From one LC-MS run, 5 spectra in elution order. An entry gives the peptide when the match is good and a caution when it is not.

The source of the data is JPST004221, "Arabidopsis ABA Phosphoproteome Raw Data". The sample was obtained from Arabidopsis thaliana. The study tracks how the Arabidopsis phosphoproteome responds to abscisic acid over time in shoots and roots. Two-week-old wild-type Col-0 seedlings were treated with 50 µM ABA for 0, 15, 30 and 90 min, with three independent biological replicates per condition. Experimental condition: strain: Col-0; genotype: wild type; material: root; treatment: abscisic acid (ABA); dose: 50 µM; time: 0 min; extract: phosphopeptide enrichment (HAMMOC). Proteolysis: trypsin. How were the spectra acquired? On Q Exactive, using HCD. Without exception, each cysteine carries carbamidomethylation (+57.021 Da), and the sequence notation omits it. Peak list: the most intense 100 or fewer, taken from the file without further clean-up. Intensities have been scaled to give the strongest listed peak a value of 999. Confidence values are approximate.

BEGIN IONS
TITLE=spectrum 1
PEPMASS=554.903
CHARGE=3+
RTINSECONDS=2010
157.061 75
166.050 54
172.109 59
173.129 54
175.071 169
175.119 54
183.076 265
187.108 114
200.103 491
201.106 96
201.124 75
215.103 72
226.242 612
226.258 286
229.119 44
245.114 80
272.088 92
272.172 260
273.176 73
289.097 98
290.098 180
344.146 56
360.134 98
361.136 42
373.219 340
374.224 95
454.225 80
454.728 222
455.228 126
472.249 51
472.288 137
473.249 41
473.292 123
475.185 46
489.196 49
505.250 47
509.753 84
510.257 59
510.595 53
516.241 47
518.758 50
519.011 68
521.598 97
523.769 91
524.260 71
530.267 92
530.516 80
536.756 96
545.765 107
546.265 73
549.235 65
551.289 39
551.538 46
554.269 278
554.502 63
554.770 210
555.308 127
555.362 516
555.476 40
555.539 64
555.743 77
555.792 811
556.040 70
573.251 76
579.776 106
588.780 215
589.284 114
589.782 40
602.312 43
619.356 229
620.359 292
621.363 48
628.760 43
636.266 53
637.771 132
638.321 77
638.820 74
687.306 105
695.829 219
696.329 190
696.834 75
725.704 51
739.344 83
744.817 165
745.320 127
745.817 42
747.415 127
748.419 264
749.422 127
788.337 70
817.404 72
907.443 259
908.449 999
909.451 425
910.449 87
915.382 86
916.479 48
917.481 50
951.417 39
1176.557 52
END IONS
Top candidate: SSDVEMVDAEKS[+79.9663]SAK (toss-up) / SSDVEMVDAEKSS[+79.9663]AK (long shot)
Localization is not certain.
Interpreted peaks (best match):
y(8): 915.382
y(10)++ +MV: 573.251
y(11)++ +E: 637.771
y(12)++ +V: 687.306
y(13)++ +D: 744.817
y(14)++ +S: 788.337
b(2) +SS: 175.071
b(3) +D: 290.098
y(2)-NH3: 201.124
y(8)-H3PO4: 817.404
y(9)-H3PO4: 916.479
y(10)-H3PO4++: 524.260
y(11)-H3PO4: 1176.557
y(11)-H3PO4++: 588.780
y(11)-H2O++: 628.760
y(12)-H3PO4++: 638.321
y(13)-H3PO4++: 695.829
y(14)-H3PO4++: 739.344
b(2)-H2O: 157.061
b(3)-H2O: 272.088
precursor-NH3+++: 549.235
int. DVE: 344.146
int. DVEM: 475.185
y(11)-H3PO4++ isotope: 589.284
y(11)-H3PO4++ 2nd isotope: 589.782
y(12)-H3PO4++ isotope: 638.820
y(13)-H3PO4++ isotope: 696.329
y(13)-H3PO4++ 2nd isotope: 696.834
y(13)++ isotope: 745.320
y(13)++ 2nd isotope: 745.817
y(9)-H3PO4 isotope: 917.481
Probably mixed in: AQCQFVTPR (2+), giving y(1) 175.119, b(2) 200.103, y(2) 272.172, b(3) 360.134, y(3) 373.219, y(4) 472.288, y(5) 619.356, y(6) 747.415, y(7) 907.443

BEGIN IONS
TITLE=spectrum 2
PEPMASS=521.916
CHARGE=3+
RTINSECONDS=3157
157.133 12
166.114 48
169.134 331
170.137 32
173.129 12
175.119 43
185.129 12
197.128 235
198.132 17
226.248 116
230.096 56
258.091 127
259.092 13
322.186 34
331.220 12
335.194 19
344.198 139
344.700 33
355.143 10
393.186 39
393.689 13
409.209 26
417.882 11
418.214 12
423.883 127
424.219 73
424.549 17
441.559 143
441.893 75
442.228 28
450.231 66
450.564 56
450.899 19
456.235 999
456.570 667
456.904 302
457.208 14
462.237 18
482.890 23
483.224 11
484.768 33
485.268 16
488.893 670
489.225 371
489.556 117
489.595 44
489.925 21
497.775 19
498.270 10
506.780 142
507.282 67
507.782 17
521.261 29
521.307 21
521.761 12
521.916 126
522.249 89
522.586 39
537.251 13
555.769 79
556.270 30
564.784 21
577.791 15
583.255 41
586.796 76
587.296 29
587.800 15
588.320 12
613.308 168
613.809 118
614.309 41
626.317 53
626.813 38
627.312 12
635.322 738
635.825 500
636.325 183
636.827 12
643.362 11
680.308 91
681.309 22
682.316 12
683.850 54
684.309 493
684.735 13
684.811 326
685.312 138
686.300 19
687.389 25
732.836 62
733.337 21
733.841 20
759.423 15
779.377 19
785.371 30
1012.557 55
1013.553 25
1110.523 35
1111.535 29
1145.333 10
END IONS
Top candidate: VPPCPLDVS[+79.9663]TSRR (toss-up) / VPPCPLDVSTS[+79.9663]RR (long shot) / VPPCPLDVST[+79.9663]SRR (long shot)
Localization is not certain.
Interpreted peaks (best match):
y(1) +R: 175.119
y(2) +R: 331.220
y(2)++: 166.114
y(5) +S[+79.9663]TS: 686.300
y(6) +V: 785.371
y(6)++: 393.186
y(9) +PLD: 1110.523
y(9)++: 555.769
y(11)++ +PC: 684.309
y(12)++ +P: 732.836
y(12)+++: 488.893
b(2) +VP: 197.128
b(7): 779.377
y(5)-H3PO4: 588.320
y(6)-H3PO4: 687.389
y(6)-H3PO4++: 344.198
y(9)-H3PO4: 1012.557
y(9)-H3PO4++: 506.780
y(10)-H3PO4++: 586.796
y(11)-H3PO4++: 635.322
y(12)-H3PO4++: 683.850
a(2): 169.134
precursor+++: 521.916
int. PC-CO: 230.096
int. PC: 258.091
int. PPC: 355.143
int. PCPLD: 583.255
int. PPCPLD: 680.308
a(2) isotope: 170.137
b(2) isotope: 198.132
int. PC isotope: 259.092
y(6)-H3PO4++ isotope: 344.700
y(6)++ isotope: 393.689
y(12)+++ isotope: 489.225
y(12)+++ 2nd isotope: 489.556
y(9)-H3PO4++ isotope: 507.282
y(9)-H3PO4++ 2nd isotope: 507.782
precursor+++ isotope: 522.249
precursor+++ 2nd isotope: 522.586
y(9)++ isotope: 556.270
y(10)-H3PO4++ isotope: 587.296
y(10)-H3PO4++ 2nd isotope: 587.800
y(11)-H3PO4++ isotope: 635.825
y(11)-H3PO4++ 2nd isotope: 636.325
y(11)-H3PO4++ 3rd isotope: 636.827
int. PPCPLD isotope: 681.309
int. PPCPLD 2nd isotope: 682.316
y(11)++ isotope: 684.811
y(11)++ 2nd isotope: 685.312
y(12)++ isotope: 733.337
y(12)++ 2nd isotope: 733.841
y(9)-H3PO4 isotope: 1013.553
y(9) isotope: 1111.535

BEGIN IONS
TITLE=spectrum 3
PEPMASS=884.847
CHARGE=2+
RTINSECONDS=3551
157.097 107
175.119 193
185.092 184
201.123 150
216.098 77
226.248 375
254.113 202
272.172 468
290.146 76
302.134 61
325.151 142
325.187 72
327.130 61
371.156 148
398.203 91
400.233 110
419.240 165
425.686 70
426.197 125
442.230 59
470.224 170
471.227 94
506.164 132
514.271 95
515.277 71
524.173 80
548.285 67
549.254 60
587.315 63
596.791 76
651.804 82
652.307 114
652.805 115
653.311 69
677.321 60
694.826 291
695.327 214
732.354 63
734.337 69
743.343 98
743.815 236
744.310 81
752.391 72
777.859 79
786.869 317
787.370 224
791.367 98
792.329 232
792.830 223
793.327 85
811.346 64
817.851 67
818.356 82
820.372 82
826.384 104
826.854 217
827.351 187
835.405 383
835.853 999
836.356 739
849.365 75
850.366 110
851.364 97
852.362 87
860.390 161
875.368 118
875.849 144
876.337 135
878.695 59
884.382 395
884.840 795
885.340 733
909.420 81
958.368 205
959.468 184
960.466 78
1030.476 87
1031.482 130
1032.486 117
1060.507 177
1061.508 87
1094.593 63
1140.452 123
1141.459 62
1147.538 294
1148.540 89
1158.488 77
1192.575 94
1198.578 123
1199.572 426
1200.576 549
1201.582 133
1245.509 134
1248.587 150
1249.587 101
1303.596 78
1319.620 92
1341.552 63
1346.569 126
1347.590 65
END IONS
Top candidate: SPS[+79.9663]ATSTVS[+79.9663]NEEFPR (near certain)
Modified residues: phosphorylation on S3 and phosphorylation on S9 | Calculated monoisotopic mass: 1767.6754 Da
Interpreted peaks:
y(1) +R: 175.119
y(2) +P: 272.172
y(3) +F: 419.240
y(4) +E: 548.285
y(5) +E: 677.321
y(6) +N: 791.367
y(7) +S[+79.9663]: 958.368
y(9) +TV: 1158.488
y(10) +S: 1245.509
y(11) +T: 1346.569
b(2) +SP: 185.092
b(5) +S[+79.9663]AT: 524.173
y(7)-H3PO4: 860.390
y(8)-H3PO4: 959.468
y(9)-H3PO4: 1060.507
y(10)-H3PO4: 1147.538
y(11)-H3PO4: 1248.587
y(12)-H3PO4: 1319.620
y(13)-H3PO4++: 743.815
y(14)-H3PO4++: 792.329
b(3)-H3PO4: 254.113
b(4)-H3PO4: 325.151
b(5)-H3PO4: 426.197
b(5)-H2O: 506.164
a(2): 157.097
precursor-H3PO4++: 835.853
precursor-H2O++: 875.849
precursor-NH3++: 876.337
precursor++: 884.840
int. TV: 201.123
y(13)-H3PO4++ isotope: 744.310
y(14)-H3PO4++ isotope: 792.830
y(14)-H3PO4++ 2nd isotope: 793.327
precursor-H3PO4++ isotope: 836.356
precursor++ isotope: 885.340
y(8)-H3PO4 isotope: 960.466
y(9)-H3PO4 isotope: 1061.508
y(10)-H3PO4 isotope: 1148.540
y(11)-H3PO4 isotope: 1249.587

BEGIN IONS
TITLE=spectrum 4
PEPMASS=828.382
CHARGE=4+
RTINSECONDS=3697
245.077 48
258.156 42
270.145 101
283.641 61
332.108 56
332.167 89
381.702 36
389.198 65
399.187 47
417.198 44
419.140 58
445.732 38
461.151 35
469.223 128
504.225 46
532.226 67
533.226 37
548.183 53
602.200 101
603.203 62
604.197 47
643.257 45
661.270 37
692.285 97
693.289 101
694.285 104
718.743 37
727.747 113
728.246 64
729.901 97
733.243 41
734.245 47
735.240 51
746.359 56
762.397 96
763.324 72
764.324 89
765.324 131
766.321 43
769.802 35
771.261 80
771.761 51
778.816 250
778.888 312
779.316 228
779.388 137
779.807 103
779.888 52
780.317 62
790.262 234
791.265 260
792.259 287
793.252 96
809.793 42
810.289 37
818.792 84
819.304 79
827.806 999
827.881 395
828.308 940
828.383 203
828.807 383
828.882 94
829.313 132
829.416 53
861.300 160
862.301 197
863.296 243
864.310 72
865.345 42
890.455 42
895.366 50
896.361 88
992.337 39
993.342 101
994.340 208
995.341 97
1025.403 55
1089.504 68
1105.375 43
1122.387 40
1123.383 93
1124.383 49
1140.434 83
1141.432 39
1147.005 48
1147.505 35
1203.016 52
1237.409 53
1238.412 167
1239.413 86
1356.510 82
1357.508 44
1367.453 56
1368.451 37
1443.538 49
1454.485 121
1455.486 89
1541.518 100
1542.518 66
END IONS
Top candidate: HISMPPVQQSSS[+79.9663]QQQDHLLSQQSQQNNR (toss-up) / HISMPPVQQSS[+79.9663]SQQQDHLLSQQSQQNNR (long shot) / HISMPPVQQS[+79.9663]SSQQQDHLLSQQSQQNNR (long shot)
Localization is not certain.
Interpreted peaks (best match):
y(6): 746.359
y(9) +SQQ: 1089.504
y(19)++: 1147.005
b(4): 469.223
b(5)++ +P: 283.641
b(6)++ +P: 332.167
b(7) +V: 762.397
b(7)++: 381.702
b(8) +Q: 890.455
b(8)++: 445.732
precursor++++: 828.383
y(19)++ isotope: 1147.505

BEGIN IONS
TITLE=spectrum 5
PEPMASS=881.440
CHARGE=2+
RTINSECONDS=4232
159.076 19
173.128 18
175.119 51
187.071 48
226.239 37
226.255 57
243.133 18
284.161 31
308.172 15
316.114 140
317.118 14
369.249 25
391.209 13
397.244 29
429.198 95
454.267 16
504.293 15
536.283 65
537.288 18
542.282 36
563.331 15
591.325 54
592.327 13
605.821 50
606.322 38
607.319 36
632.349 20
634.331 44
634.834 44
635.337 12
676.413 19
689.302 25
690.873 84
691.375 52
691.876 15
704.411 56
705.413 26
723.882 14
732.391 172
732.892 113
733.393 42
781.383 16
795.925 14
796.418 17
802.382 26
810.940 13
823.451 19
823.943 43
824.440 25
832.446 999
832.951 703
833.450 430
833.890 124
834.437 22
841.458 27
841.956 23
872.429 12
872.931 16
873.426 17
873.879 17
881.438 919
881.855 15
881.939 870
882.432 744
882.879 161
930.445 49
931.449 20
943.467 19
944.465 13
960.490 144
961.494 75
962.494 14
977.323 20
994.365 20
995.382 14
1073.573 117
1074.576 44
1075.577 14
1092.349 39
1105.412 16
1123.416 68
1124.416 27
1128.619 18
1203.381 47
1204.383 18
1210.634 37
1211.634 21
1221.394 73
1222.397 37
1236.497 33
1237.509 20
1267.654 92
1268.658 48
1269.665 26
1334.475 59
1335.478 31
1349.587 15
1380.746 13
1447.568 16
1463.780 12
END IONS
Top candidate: TVT[+79.9663]LGHIQPQAPTYR (near certain)
Modified residues: phosphorylation on T3 | Calculated monoisotopic mass: 1760.8611 Da
Interpreted peaks:
y(1) +R: 175.119
y(4) +PTY: 536.283
y(8): 960.490
y(9) +I: 1073.573
y(10) +H: 1210.634
y(10)++: 605.821
y(11) +G: 1267.654
y(11)++: 634.331
y(12) +L: 1380.746
y(12)++: 690.873
y(13)++ +T[+79.9663]: 781.383
b(6): 689.302
b(7) +I: 802.382
b(8) +Q: 930.445
y(8)-NH3: 943.467
y(13)-H3PO4: 1463.780
y(13)-H3PO4++: 732.391
b(3)-H3PO4: 284.161
b(4)-H3PO4: 397.244
b(5)-H3PO4: 454.267
b(6)-H3PO4: 591.325
b(7)-H3PO4: 704.411
b(11)-H3PO4: 1128.619
a(2): 173.128
precursor-H2O++: 872.429
precursor-NH3++: 872.931
precursor++: 881.438
int. LGH: 308.172
y(4) isotope: 537.288
b(6)-H3PO4 isotope: 592.327
y(10)++ isotope: 606.322
y(11)++ isotope: 634.834
y(11)++ 2nd isotope: 635.337
y(12)++ isotope: 691.375
y(12)++ 2nd isotope: 691.876
b(7)-H3PO4 isotope: 705.413
y(13)-H3PO4++ isotope: 732.892
y(13)-H3PO4++ 2nd isotope: 733.393
precursor-NH3++ isotope: 873.426
precursor++ isotope: 881.939
b(8) isotope: 931.449
y(8)-NH3 isotope: 944.465
y(8) isotope: 961.494
y(8) 2nd isotope: 962.494
y(9) isotope: 1074.576
y(9) 2nd isotope: 1075.577
y(10) isotope: 1211.634
y(11) isotope: 1268.658
y(11) 2nd isotope: 1269.665